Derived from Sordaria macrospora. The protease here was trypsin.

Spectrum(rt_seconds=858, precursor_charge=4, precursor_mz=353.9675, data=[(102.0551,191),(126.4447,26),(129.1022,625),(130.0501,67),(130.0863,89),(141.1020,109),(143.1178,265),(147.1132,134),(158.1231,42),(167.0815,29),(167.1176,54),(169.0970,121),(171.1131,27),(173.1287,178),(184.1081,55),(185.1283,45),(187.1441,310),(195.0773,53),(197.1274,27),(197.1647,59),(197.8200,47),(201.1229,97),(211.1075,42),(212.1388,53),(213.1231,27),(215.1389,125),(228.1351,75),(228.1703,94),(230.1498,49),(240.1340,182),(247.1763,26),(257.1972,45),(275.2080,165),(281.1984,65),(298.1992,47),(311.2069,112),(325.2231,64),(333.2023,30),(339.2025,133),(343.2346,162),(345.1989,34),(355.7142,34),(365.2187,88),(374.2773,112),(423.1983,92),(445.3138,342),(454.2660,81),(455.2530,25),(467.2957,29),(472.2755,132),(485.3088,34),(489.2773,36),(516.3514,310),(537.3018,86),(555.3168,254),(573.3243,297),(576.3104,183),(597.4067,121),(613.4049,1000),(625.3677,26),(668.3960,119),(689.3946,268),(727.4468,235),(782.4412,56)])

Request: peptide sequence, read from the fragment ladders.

The precursor sits at m/z 353.9675 with charge 4+, so the neutral mass is 1411.841 Da.

The y-ion series, read from the C-terminus, with a start of 19.018 (water plus a proton):
y1 147.1132: +128.0954 = K
y2 275.2080: +128.0948 = K
y3 374.2773: +99.0693 = V
y4 445.3138: +71.0365 = A
y5 516.3514: +71.0376 = A
y6 613.4049: +97.0535 = P
y7 727.4468: +114.0419 = N
Final y -> MH+: 685.40 = a gap of unknown composition

b-ion series, N-terminus onward, starting at 1.007 (a proton):
b2 230.1498: +229.1425 = a gap (could be K + T, in either order)
b3 343.2346: +113.0848 = L/I
b4 472.2755: +129.0409 = E
b5 573.3243: +101.0488 = T

Across the two ladders, b 573.3243 to the complement of y 727.4468: 113.08 = L/I

Reading, N- to C-terminus: [gap 229.1425]LETLNPAAVKK (unresolved stretches are given as masses). L is written for L/I.

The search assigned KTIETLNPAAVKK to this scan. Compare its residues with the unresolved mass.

KT accounts for the 229.1425 gap (calc. 229.143).
Whole peptide: calculated 1411.840 Da, measured 1411.841.

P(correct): 0.99
Ions assigned:
102.06,imm. E
129.10,y1-H2O
130.09,y1-NH3
141.10,internal PA-CO
143.12,internal AV-CO
147.11,y1
169.10,internal PA
171.11,internal AV
187.14,internal TI-CO
197.13,internal TI-H2O
212.14,b2-H2O
213.12,b2-NH3
215.14,internal TI
228.14,internal LN
228.17,internal VK
230.15,b2
240.13,internal PAA
257.20,y2-H2O
275.21,y2
325.22,b3-H2O
339.20,internal PAAV
343.23,b3
355.71,y7-NH3²⁺
374.28,y3
445.31,y4
454.27,b4-H2O
455.25,b4-NH3
467.30,internal PAAVK
472.28,b4
516.35,y5
555.32,b5-H2O
573.32,b5
613.40,y6
625.37,b12-NH3²⁺
668.40,b6-H2O
727.45,y7
782.44,b7-H2O